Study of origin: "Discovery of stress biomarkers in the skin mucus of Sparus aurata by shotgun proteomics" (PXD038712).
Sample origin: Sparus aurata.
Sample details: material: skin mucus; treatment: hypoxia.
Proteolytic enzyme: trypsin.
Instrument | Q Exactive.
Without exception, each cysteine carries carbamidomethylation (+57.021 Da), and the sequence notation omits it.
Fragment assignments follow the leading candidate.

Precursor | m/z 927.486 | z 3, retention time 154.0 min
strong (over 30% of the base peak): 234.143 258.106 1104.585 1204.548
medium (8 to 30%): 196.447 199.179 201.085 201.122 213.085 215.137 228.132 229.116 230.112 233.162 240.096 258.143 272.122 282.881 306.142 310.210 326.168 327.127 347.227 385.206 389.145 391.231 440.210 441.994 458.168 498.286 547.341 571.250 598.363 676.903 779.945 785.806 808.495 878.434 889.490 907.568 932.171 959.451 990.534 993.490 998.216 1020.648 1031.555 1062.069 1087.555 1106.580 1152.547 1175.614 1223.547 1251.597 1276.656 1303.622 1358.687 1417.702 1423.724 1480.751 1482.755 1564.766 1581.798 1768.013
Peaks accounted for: y2 +SK (234.143) | y3 +L (347.227) | y5 +SL (547.341) | y8 +NDL (889.490) | y9 +T (990.534) | y10 +N (1104.585) | y11 +A (1175.614) | y12 +T (1276.656) | y13 +F (1423.724) | y14 +G (1480.751) | y15 +T (1581.798) | b3 +DAA (258.106) | b4 +M (389.145) | y10-NH3 (1087.555) | y15-NH3 (1564.766) | b3-H2O (240.096) | b5-H2O (458.168) | b6-H2O (571.250) | a3 (230.112) | SL internal (201.122) | LT internal (215.137) | LD internal (229.116) | DVG internal (272.122) | TGF internal (306.142) | LDVG internal (385.206)
Possible sequences:
1) DAAMSLLDVGLLTGFTANTNDLSLLSK (almost certain, 99%)
Calculated monoisotopic mass: 2779.4314 Da
Explained intensity: 48%
Backbone bonds with an ion: 13 of 26
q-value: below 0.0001
Observed mass: 2779.436 Da
Order not shown by the fragments: D1-A3, S5-L12, N20-L22, S23-L24, S26-K27